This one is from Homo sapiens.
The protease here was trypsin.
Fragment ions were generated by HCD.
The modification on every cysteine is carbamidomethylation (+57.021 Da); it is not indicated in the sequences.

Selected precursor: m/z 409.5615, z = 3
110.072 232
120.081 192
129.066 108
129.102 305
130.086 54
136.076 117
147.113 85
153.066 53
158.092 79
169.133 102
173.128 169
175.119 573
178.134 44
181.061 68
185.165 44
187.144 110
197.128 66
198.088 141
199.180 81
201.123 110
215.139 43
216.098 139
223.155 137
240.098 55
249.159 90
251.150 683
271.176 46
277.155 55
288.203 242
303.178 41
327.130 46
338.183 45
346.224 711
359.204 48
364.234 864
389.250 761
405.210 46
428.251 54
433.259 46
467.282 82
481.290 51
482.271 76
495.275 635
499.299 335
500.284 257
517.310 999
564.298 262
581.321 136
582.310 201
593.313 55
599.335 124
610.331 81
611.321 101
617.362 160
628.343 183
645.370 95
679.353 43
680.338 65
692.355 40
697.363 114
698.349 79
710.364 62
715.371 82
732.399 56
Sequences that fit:
* HLLMSQQTLR [99%]
Elemental formula: C52H91N17O15S; Calculated mass: 1225.6601 Da; Precursor mass error: +2.1 ppm; Explained intensity: 72%; Bonds covered: 8 of 9; Species: Homo sapiens
Peak labels:
  110.072 immonium H
  158.092 y(1)-NH3
  175.119 y(1)
  187.144 internal-TL-CO
  197.128 internal-TL-H2O
  198.088 internal-SQ-H2O
  215.139 internal-TL
  216.098 internal-SQ
  223.155 a(2)
  251.150 b(2)
  271.176 y(2)-NH3
  288.203 y(2)
  346.224 b(3)-H2O
  364.234 b(3)
  389.250 y(3)
  467.282 a(4)
  495.275 b(4)
  499.299 y(4)-H2O
  500.284 y(4)-NH3
  517.310 y(4)
  564.298 b(5)-H2O
  582.310 b(5)
  628.343 y(5)-NH3
  645.370 y(5)
  692.355 b(6)-H2O
  710.364 b(6)
  715.371 y(6)-NH3
  732.399 y(6)